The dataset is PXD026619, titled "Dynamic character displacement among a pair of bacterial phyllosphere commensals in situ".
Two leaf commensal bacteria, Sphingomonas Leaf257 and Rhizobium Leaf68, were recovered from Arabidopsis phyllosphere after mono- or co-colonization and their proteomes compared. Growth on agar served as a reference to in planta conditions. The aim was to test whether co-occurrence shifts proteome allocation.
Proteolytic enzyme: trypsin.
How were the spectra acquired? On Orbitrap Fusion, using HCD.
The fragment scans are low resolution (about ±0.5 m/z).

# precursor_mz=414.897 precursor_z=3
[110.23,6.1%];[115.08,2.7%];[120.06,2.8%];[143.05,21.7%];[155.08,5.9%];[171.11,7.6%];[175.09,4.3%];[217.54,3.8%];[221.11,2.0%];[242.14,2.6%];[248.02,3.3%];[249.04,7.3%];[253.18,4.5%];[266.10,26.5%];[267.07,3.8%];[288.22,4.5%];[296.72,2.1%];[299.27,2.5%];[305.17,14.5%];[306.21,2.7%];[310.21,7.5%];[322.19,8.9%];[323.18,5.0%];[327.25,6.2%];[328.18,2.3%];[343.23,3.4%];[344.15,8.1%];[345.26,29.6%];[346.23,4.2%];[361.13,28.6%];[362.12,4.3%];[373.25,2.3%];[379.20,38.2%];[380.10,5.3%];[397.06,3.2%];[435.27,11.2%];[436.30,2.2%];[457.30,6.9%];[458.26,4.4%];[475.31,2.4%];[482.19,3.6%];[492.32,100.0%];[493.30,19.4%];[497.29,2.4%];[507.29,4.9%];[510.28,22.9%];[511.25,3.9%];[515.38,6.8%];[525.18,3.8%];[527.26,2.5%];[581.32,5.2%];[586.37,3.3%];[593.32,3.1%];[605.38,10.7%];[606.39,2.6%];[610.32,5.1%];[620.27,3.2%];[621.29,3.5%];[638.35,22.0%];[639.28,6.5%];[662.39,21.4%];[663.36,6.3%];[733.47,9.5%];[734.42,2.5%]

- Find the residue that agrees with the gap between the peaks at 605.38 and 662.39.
  Peak-to-peak difference 57.01; matches glycine (G), residue mass 57.02.

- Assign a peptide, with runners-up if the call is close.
  HQLMAGLGLRF
Certainty: firm, 99%
Other candidates: nothing close

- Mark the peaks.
  - 120.06: immonium F
- 266.10: b2
- 305.17: y2-NH3
- 322.19: y2
- 361.13: b3-H2O
- 362.12: b3-H2O isotope
- 379.20: b3
- 380.10: b3 isotope
- 435.27: y3
- 436.30: y3 isotope
- 475.31: y4-NH3
- 492.32: y4
- 493.30: y4 isotope
- 510.28: b4
- 511.25: b4 isotope
- 581.32: b5
- 605.38: y5
- 606.39: y5 isotope
- 638.35: b6
- 639.28: b6 isotope
- 662.39: y6
- 663.36: y6 isotope
- 733.47: y7

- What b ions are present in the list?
  b2, b3, b4, b5 and b6.

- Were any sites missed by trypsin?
  The peptide has 1, after R10.

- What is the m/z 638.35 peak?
  The signal at m/z 638.35 corresponds to b6, namely the first 6 residues (HQLMAG), charge 1+.